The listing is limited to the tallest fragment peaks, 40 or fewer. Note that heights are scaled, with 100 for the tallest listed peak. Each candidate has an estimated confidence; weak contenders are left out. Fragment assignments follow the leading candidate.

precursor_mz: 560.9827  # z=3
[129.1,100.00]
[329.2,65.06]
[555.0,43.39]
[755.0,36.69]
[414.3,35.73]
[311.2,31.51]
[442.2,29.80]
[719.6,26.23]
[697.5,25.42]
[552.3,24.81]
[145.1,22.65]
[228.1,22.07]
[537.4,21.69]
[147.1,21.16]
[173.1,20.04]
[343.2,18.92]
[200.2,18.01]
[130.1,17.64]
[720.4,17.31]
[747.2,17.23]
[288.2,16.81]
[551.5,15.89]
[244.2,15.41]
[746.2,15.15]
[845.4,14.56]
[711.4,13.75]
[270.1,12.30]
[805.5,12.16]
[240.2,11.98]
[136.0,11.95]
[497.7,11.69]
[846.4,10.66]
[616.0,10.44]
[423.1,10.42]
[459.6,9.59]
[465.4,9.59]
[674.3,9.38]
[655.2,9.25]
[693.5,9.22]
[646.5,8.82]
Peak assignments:
| m/z | ion |
|---|---|
| 147.1 | y1 |
| 845.4 | y7 |
| 551.5 | y9^2 |
| 616.0 | y10^2 |
| 697.5 | y11^2 |
| 465.4 | y11^3 |
| 755.0 | y12^2 |
| 805.5 | y13^2 |
| 173.1 | b2 |
| 288.2 | b3 |
| 711.4 | b12^2 |
| 129.1 | y1-H2O |
| 270.1 | b3-H2O |
| 145.1 | a2 |
| 423.1 | y7^2 or a4 |
| 555.0 | precursor-H2O^3 |
| 136.0 | immonium Y |
Candidate peptides:
1. ATDYEKKPNVFKLK (confident, 99%)
PTMs: none; Elemental formula: C78H125N19O22; Calculated monoisotopic mass: 1679.9247 Da; Precursor mass error: +1.0 ppm; Matched intensity: 46%; Bond coverage: 8 of 13; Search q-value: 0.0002; Protein match: PH and SEC7 domain-containing protein 3 (Psd3, Q2PFD7); Protein's organism: Mus musculus; Observed mass: 1679.926 Da; Order not fixed by the main ion series: P8-K12

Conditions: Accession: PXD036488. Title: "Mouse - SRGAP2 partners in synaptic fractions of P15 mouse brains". The sample analysed here came from Mus musculus. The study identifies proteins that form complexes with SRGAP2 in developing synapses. Digestion protease: trypsin. The measurements used Orbitrap Fusion as the mass spectrometer and HCD for fragmentation. Low-resolution MS/MS; allow 0.5 m/z on fragment masses.